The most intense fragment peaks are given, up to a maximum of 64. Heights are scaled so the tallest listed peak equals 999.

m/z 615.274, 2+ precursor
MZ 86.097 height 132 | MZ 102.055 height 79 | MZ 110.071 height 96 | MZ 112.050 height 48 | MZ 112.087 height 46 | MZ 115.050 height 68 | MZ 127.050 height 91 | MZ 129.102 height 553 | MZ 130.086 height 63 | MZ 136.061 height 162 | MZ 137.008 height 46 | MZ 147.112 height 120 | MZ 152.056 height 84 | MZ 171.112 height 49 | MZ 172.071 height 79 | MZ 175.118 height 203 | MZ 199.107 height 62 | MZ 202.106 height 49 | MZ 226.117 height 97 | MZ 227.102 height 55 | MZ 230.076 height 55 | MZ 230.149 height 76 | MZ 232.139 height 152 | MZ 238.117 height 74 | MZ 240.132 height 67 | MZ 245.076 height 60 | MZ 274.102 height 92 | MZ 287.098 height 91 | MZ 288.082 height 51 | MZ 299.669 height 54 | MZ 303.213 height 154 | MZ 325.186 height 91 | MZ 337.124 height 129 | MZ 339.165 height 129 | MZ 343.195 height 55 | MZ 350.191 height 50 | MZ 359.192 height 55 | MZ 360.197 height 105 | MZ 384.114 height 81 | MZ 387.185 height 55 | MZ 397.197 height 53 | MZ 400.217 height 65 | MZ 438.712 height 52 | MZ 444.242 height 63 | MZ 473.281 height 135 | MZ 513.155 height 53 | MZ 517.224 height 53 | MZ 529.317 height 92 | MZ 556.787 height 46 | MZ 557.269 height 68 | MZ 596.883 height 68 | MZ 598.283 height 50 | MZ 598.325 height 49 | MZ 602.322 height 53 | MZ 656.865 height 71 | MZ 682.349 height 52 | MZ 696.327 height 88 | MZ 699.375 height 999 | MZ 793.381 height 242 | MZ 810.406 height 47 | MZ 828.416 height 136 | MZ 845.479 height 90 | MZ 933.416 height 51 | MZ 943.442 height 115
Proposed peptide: GGGDDEPELQGR
Posterior probability: 0.99
Competing matches: none found
Molecular formula: C48H76N16O22
Share of listed intensity explained: 42%
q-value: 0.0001
From protein: Uncharacterized protein C9orf40 homolog (Q66H24)
Position in protein: 62-73
Neutral mass: 1228.533 Da
Fragment assignments:
699.375  y6
175.118  y1
232.139  y2
828.416  y7
473.281  y4
86.097  imm L/I
943.442  y8
360.197  y3
287.098  b4
384.114  b5-H2O
102.055  imm E
172.071  b3
115.050  b2
230.076  internal GGD
513.155  b6-H2O
602.322  y5
682.349  y6-NH3
288.082  internal GDD
350.191  y6++
810.406  y7-H2O
112.087  imm R-NH3

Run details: Species listed for the study: Macaca mulatta and Rattus norvegicus. Protease used: trypsin. Run on Q Exactive.